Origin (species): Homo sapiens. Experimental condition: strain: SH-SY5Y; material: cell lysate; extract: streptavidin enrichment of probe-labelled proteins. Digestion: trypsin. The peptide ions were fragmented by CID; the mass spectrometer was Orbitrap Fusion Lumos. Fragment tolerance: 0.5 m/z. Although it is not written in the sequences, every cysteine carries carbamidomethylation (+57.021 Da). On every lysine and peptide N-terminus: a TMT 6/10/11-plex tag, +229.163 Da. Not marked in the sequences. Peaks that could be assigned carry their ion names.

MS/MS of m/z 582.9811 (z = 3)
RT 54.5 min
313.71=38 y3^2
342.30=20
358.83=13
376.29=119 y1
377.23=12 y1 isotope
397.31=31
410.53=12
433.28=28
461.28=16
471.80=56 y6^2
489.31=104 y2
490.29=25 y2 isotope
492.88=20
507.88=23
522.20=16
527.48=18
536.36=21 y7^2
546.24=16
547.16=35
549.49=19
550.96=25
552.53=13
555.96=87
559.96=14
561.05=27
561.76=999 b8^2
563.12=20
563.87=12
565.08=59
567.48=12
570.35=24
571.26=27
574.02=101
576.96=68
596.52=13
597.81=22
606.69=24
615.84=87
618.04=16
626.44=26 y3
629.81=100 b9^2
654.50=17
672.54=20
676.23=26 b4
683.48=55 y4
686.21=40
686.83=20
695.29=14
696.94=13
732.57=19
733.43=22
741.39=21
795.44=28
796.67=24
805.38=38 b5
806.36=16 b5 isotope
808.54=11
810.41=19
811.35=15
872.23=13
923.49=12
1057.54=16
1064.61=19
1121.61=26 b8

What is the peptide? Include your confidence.
AM[+15.9949]VEEMQGHLK
How sure: firm, 99%
Other contenders: none

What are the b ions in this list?
b4, b5, b8 and b9.

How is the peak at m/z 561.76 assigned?
m/z 561.76 = b8^2; the first 8 residues (AMVEEMQG), charge 2+.

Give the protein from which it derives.
Transducin beta-like protein 2 (TBL2, Q9Y4P3), residues 407 to 417.

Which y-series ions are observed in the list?
y1, y2, y3, y4, y6 and y7.